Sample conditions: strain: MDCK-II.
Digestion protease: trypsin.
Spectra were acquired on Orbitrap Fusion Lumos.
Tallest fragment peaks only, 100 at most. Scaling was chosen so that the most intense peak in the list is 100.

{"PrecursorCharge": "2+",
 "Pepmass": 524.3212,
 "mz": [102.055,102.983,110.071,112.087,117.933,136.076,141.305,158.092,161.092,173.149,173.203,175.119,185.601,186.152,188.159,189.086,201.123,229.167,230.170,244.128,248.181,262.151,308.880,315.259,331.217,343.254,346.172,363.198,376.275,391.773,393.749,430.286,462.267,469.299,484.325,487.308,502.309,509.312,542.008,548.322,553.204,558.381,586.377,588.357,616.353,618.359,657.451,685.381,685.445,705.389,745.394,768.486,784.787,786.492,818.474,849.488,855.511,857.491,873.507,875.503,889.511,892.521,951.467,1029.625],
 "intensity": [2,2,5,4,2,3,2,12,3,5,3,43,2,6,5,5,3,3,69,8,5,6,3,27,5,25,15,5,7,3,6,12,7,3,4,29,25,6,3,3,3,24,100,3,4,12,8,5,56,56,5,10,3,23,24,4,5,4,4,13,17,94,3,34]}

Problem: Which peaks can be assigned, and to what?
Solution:
ion	m/z
y1	175.119
y2	262.151
y3	363.198
y4	462.267
y6	618.359
y7	705.389
b1	343.254
b2	430.286
b3	487.308
b4	586.377
b5	685.445
b6	786.492
y1-NH3	158.092
y3-NH3	346.172
b3-H2O	469.299
b6-H2O	768.486
b7-H2O	855.511
a1	315.259
a4	558.381
a5	657.451
internal-TS-CO	161.092
internal-TS	189.086
internal-VT	201.123
internal-SGV	244.128
R-NH3 immonium	112.087
intact tag	230.170

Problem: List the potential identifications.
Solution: [TMT6plex]-LSGVVTSR
P(correct): 99%
Other possibilities: none

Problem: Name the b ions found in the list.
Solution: b1, b2, b3, b4, b5 and b6.

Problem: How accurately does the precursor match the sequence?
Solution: Error in ppm: -0.8 (calculated m/z 524.3216).